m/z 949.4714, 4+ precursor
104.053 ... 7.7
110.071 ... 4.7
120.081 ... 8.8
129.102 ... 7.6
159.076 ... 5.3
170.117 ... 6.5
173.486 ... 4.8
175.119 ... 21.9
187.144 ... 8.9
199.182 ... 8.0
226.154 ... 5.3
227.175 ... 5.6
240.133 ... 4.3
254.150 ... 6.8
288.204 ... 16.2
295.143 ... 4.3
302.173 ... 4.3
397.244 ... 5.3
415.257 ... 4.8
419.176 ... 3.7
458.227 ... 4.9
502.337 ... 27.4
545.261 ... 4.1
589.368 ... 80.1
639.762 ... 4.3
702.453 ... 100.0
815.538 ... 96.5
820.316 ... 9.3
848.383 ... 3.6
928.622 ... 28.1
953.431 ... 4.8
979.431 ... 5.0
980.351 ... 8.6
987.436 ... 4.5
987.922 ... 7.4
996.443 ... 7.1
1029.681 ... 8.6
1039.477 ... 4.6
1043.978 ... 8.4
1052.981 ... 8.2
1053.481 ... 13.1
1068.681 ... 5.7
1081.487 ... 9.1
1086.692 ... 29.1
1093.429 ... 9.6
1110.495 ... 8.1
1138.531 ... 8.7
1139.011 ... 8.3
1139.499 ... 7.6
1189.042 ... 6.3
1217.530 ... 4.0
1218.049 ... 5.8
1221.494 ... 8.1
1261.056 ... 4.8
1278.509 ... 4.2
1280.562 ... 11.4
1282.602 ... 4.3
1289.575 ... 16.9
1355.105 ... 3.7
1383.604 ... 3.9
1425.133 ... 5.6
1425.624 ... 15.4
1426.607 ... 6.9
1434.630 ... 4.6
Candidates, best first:
  KEAESC(cam)DC(cam)LQGFQLTHSLGGGTGSGMGTLLISK(hib)IR (90%)
Modifications: carbamidomethylation on C6, carbamidomethylation on C8 and hydroxyisobutyrylation on K33
Precursor mass error: +3.4 ppm
Bond coverage: 22 of 34
Measured neutral mass: 3793.856 Da
Peak labels: immonium M 104.05 | immonium H 110.07 | immonium F 120.08 | int. GT 159.08 | y1 175.12 | int. LL-28 199.18 | int. LL 227.18 | b2-18 240.13 | y2 288.20 | int. SK(hib) 302.17 | int. ISK(hib)-18 397.24 | int. ISK(hib) 415.26 | b4 458.23 | y3 502.34 | b5 545.26 | y4 589.37 | b11^2 639.76 | y5 702.45 | y6 815.54 | b7 820.32 | y7 928.62 | b8 980.35 | b17-18^2 987.44 | b17-17^2 987.92 | b17^2 996.44 | y8 1029.68 | b18-18^2 1043.98 | b18^2 1052.98 | b18^2 M+1 1053.48 | y9-18 1068.68 | b19^2 1081.49 | y9 1086.69 | b9 1093.43 | b22^2 1189.04 | b10 1221.49 | b24^2 1261.06 | b11 1278.51 | b25-18^2 1280.56 | b25^2 1289.58 | b26^2 1355.11 | b27^2 1383.60 | b28-18^2 1425.13 | b28-17^2 1425.62

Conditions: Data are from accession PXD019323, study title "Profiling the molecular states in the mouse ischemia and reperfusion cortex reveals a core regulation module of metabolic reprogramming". Biological source: Mus musculus. Enzyme: trypsin. Mass spectrometer: Q Exactive Plus. Fragmentation method: HCD.